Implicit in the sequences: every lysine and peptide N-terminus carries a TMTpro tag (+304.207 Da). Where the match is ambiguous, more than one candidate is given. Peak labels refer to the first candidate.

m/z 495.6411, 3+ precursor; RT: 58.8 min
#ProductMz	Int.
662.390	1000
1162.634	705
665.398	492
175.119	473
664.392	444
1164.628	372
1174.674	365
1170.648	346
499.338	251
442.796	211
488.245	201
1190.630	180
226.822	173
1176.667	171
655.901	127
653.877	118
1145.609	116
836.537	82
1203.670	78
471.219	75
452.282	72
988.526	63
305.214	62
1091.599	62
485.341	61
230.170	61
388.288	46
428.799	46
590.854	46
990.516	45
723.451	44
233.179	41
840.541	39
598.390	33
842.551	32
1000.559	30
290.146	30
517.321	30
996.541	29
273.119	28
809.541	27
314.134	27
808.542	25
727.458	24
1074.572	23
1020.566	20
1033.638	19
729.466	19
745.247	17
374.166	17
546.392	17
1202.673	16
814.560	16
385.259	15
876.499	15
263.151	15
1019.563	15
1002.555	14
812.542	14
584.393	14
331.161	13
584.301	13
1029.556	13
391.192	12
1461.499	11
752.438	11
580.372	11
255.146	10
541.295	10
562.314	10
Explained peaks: 175.119 (y1), 290.146 (y2), 391.192 (y3), 488.245 (y4), 1033.638 (y6), 517.321 (y6^2+), 452.282 (b1), 442.796 (b2^2+), 499.338 (b3^2+), 598.390 (b5^2+), 655.901 (b6^2+), 273.119 (y2-NH3), 374.166 (y3-NH3), 471.219 (y4-NH3), 584.301 (y5-NH3), 314.134 (int PTD), 305.214 (tag ion)
Possible peptides:
1. FKLPTDR, high, 99%
Molecular formula: C56[13C]14H115N13[15N]4O17; Theoretical neutral mass: 1483.9008 Da; Intensity explained: 23%; Cleavages seen: 6 of 6; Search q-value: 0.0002

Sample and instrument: Proteins were cut into peptides with trypsin. Run on Orbitrap Fusion Lumos.